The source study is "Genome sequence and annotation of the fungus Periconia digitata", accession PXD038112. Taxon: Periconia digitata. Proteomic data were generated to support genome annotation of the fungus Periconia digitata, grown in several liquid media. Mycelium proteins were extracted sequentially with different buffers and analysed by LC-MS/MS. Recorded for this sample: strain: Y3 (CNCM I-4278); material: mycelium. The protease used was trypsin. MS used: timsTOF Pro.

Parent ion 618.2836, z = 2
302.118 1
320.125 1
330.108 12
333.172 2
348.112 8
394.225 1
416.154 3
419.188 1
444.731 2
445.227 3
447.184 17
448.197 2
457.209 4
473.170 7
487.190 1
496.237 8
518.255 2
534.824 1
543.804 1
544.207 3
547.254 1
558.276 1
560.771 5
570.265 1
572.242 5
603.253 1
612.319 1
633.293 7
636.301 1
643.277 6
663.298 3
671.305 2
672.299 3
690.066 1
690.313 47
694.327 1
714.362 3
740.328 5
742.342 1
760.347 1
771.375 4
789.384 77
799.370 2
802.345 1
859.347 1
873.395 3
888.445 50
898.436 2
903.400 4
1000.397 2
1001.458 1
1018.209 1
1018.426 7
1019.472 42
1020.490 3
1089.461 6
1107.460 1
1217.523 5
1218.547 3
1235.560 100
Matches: {"DTMVVGHYDAK": "firm"}
PTMs: none | Explained intensity: 84% | Backbone bonds with an ion: 10 of 10 | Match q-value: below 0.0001 | Protein: GOLD domain-containing protein (PDIGIT_LOCUS11206, A0A9W4UPN1) | Residues: 39-49 | Measured neutral mass: 1234.553 Da
Assignments: 320.125 a3 | 330.108 b3-H2O | 333.172 y3 | 416.154 internal-HYD | 444.731 y8²⁺ | 447.184 b4 | 473.170 internal-GHYD | 487.190 internal-HYDA | 496.237 y4 | 560.771 y10²⁺ | 633.293 y5 | 672.299 y6-H2O | 690.313 y6 | 740.328 b7 | 771.375 y7-H2O | 789.384 y7 | 888.445 y8 | 903.400 b8 | 1000.397 b9-H2O | 1001.458 y9-H2O | 1018.426 b9 | 1019.472 y9 | 1089.461 b10 | 1235.560 precursor